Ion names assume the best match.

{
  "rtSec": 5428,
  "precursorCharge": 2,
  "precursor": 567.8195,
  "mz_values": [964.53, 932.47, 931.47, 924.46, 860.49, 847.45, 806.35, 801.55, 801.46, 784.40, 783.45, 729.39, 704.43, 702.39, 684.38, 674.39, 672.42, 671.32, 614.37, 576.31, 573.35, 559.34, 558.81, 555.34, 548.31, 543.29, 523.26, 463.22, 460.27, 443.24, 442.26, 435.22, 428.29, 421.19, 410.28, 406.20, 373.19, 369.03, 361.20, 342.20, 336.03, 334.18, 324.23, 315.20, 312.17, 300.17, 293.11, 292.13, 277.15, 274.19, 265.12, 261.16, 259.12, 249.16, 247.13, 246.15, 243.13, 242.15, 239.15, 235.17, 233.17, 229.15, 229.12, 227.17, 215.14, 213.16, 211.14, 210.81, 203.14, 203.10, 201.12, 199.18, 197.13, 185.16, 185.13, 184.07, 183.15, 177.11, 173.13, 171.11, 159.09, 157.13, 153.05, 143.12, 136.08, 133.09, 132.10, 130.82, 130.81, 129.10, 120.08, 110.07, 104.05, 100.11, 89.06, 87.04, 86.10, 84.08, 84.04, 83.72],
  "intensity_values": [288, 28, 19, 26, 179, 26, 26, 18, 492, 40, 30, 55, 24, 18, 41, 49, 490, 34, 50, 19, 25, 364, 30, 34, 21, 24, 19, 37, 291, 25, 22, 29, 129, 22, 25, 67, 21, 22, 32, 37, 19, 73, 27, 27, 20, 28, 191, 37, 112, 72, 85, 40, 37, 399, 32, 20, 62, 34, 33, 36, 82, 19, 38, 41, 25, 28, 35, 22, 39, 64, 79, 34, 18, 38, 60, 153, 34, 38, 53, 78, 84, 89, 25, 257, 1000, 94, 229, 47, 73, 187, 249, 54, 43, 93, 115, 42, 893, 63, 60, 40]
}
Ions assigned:
ion	m/z
Imm-E-H2O	84.04
Imm-L/I	86.10
Imm-Y	136.08
a2	143.12
Imm-W	159.09
b2	171.11
internal LV-CO	185.16
internal LV	213.16
internal EL-CO	215.14
internal EL	243.13
internal LY-CO	249.16
internal YE-CO	265.12
y2	274.19
internal LY	277.15
internal YE	293.11
b3	334.18
internal ELV	342.20
internal LYE	406.20
a4	435.22
y3-H2O	442.26
y3-NH3	443.24
y3	460.27
b4	463.22
a5	548.31
internal LVWR	555.34
precursor-H2O^2+	558.81
y4	559.34
b5	576.31
y5	672.42
y6-H2O	783.45
y6	801.46
y7	964.53
Putative IDs: {"GLYELVWRV": "99%"}
Matched intensity: 61%
Bonds covered: 6 of 8
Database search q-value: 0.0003
From protein: Dehydrodolichyl diphosphate synthase complex subunit NUS1 (NUS1, Q96E22)
Position in protein: 3-11
Order taken from the database: G1-L2, R8-V9

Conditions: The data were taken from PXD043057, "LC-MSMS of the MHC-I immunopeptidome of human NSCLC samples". Source species: Homo sapiens. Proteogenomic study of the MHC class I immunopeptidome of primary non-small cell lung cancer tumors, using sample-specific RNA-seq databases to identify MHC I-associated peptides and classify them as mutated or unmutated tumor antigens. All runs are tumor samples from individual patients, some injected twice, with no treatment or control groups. The sample: material: lung tumor tissue; clinical group: non-small cell lung carcinoma; extract: MHC class I immunoprecipitation (W6/32), eluted peptides. The peptides under study were measured in the absence of a protease digestion step. Instrument for these spectra: orbitrap.